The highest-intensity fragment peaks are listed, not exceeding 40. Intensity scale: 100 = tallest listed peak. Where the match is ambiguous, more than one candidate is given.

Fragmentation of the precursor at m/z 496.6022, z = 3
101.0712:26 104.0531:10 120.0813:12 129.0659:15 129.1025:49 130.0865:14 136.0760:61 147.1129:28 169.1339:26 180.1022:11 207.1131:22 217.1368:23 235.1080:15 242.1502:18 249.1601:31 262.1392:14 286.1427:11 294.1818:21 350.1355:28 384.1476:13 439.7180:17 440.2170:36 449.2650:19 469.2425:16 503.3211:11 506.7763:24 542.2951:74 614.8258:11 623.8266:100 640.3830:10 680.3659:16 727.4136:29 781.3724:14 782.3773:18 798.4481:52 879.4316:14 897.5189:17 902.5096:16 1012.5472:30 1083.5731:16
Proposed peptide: GAIYADVASHLKDK, probability 99%
PTMs: none
Formula: C66H106N18O21
Mass error: +4.5 ppm
Share of listed intensity explained: 72%
Bonds covered: 11 of 13
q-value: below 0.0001
Protein match: Pyruvate synthase subunit PorA (porA, Q6LX47)
Location: 332-345
Protein's organism: Methanococcus maripaludis
Annotated peaks:
101.0712 26 a2
104.0531 10 n/a
120.0813 12 n/a
129.0659 15 b2
129.1025 49 y1-H2O
130.0865 14 y1-NH3
136.0760 61 imm. Y
147.1129 28 y1
169.1339 26 n/a
180.1022 11 n/a
207.1131 22 YA-CO internal
217.1368 23 n/a
235.1080 15 YA internal
242.1502 18 b3
249.1601 31 n/a
262.1392 14 y2
286.1427 11 ADV internal
294.1818 21 n/a
350.1355 28 YAD internal
384.1476 13 n/a
439.7180 17 n/a
440.2170 36 n/a
449.2650 19 y8(2+)
469.2425 16 n/a
503.3211 11 y4
506.7763 24 y9(2+)
542.2951 74 y10(2+)
614.8258 11 y11-H2O(2+)
623.8266 100 y11(2+)
640.3830 10 y5
680.3659 16 y12(2+)
727.4136 29 y6
781.3724 14 n/a
782.3773 18 n/a
798.4481 52 y7
879.4316 14 n/a
897.5189 17 y8
902.5096 16 n/a
1012.5472 30 y9
1083.5731 16 y10

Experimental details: The study covers Nitratidesulfovibrio vulgaris str. Hildenborough and Methanococcus maripaludis S2. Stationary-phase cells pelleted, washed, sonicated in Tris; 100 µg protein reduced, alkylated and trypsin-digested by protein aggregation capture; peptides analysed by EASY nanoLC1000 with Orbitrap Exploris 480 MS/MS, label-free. Sample details: treatment: monoculture; material: whole cells; medium: CCMA medium, anaerobic, 37 °C; time: stationary phase. Digestion was done with trypsin. The mass spectrometer used was Orbitrap Exploris 480, with HCD as the fragmentation method.